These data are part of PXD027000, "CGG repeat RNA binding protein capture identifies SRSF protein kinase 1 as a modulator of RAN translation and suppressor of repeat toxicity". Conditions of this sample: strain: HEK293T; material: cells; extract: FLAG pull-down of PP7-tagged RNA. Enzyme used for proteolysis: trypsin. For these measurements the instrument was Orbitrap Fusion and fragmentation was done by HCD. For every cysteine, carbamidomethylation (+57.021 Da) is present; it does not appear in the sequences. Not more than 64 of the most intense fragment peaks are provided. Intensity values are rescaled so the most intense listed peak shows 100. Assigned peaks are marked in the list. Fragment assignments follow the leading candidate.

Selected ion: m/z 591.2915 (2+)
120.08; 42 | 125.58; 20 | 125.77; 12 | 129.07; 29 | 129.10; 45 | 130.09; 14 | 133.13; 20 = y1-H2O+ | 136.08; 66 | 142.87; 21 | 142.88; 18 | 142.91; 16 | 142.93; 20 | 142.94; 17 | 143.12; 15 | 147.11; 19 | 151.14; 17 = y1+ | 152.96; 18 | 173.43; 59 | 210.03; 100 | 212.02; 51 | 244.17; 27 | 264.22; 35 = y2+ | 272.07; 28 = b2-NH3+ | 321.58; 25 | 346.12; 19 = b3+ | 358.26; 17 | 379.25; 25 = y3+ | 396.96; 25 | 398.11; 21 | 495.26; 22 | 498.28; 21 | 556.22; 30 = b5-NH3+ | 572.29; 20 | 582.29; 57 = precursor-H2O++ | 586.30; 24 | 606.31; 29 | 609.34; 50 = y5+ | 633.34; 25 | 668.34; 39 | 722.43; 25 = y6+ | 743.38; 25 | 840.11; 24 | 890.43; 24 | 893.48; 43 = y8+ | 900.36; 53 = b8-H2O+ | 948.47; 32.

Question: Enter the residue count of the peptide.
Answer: Length: 10 residues.

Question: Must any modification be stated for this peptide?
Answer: Yes, report a SILAC label on K10.

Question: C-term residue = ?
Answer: It is lysine (K).

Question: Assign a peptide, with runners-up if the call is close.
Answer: QCGNLTEDLK[+4.0251]
P(correct): 99%

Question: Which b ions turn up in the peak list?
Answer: b3.